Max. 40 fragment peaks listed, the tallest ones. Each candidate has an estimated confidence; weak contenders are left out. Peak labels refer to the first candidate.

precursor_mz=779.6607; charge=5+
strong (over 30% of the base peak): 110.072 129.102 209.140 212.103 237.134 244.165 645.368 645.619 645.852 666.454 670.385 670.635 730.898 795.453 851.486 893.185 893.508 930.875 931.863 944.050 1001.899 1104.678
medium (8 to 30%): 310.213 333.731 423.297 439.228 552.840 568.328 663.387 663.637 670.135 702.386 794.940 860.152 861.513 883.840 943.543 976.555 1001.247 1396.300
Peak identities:
| m/z | ion |
|---|---|
| 244.17 | y2 |
| 666.45 | y6 |
| 237.13 | b2 |
| 110.07 | imm. H |
| 209.14 | a2 |
| 645.85 | b11^2 |
| 1104.68 | y10 |
| 930.88 | b27^3 |
| 129.10 | y1-18 |
| 212.10 | internal-PN |
| 893.19 | b26^3 |
| 851.49 | b15^2 |
| 730.90 | b13^2 |
| 944.05 | b17^2+i |
| 702.39 | b12^2 |
| 794.94 | b14^2 |
| 552.84 | y10^2 |
| 439.23 | internal-PNIN |
| 310.21 | internal-VLP |
| 1001.25 | b29^3 |
| 860.15 | b25^3 |
| 943.54 | b17^2 |
| 423.30 | internal-PVLL |
| 333.73 | y6^2 |
Peptide: HVLLAIRNDEELGKLLAGVTIAHGGVLPNINPVLLPK
Confidence: highly likely
Alternatives: none
Intensity explained: 66% | Bonds covered: 13 of 36 | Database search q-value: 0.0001 | Neutral mass: 3893.267 Da | Order not fixed by the main ion series: H1-V2, L3-E11, L16-A17, G18-G25, P28-N29, I30-N31, P32-L35, P36-K37

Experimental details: Protease for the digest: trypsin. Source instrument: Q Exactive.